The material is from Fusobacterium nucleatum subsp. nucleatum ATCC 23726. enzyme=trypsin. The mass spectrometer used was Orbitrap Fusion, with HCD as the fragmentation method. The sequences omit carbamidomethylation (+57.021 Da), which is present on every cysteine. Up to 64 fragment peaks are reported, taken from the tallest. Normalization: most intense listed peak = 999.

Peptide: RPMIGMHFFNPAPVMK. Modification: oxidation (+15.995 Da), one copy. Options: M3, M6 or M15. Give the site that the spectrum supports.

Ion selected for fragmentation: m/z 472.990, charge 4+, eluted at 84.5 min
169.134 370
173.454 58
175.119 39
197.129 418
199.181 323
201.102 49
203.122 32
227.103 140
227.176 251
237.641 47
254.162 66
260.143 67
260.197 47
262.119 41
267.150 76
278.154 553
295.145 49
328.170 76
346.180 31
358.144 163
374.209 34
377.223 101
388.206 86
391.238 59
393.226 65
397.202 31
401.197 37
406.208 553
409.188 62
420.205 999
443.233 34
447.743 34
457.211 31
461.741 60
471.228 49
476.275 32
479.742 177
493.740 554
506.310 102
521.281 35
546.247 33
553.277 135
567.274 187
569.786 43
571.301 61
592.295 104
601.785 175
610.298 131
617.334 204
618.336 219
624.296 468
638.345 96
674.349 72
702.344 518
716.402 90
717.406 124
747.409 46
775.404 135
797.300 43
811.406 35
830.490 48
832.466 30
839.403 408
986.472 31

With the modification at M3, the peptide reads RPM[Oxidation]IGMHFFNPAPVMK. A modification at M3 accounts for b3^2+ at 201.102, b3 at 401.197 and b5 at 571.301, whereas one at M6 does not. Fits M3, not M15: b7^2+ at 420.205, b8^2+ at 493.740 and b6 at 702.344.

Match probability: 99%
What each peak is: 169.134 (int. PV-CO), 197.129 (int. PV), 201.102 (b3^2+), 237.641 (y4^2+), 254.162 (b2), 260.143 (y2-H2O), 262.119 (int. FN), 267.150 (int. FF-CO), 278.154 (y2), 295.145 (int. FF), 328.170 (int. PVM), 377.223 (y3), 401.197 (b3), 409.188 (int. FFN), 420.205 (b7^2+), 493.740 (b8^2+), 546.247 (int. HFFN), 567.274 (b9^2+), 571.301 (b5), 624.296 (b10^2+), 638.345 (b6-CH4SO), 674.349 (a6), 702.344 (b6), 775.404 (b7-CH4SO), 811.406 (a7), 839.403 (b7), 986.472 (b8)